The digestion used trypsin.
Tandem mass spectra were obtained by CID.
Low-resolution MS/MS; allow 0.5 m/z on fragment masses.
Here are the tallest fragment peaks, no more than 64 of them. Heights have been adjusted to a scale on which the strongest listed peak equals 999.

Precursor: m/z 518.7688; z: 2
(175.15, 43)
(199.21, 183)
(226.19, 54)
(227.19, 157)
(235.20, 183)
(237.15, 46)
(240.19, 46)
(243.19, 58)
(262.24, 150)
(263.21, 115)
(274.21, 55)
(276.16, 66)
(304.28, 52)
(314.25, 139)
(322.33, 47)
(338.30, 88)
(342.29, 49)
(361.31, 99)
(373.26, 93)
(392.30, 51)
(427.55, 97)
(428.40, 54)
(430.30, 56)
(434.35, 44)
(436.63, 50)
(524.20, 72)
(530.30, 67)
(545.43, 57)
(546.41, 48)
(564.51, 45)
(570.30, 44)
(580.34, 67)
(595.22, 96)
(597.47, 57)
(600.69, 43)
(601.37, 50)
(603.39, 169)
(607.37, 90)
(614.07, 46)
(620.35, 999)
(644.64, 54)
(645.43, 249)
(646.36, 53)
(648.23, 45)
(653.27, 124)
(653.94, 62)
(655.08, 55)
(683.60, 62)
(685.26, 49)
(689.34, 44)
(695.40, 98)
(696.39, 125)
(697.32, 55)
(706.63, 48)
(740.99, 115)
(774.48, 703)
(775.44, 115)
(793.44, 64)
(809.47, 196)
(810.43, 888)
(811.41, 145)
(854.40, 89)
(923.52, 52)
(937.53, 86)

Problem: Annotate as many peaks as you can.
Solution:
y1	175.15
a2	235.20
y2	304.28
b3	392.30
y4	530.30
b5	620.35
y5	645.43
y5 13C	646.36
y6	774.48
y6 13C	775.44
y7	937.53

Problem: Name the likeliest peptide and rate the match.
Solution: {"VYEDLLER": "98%"}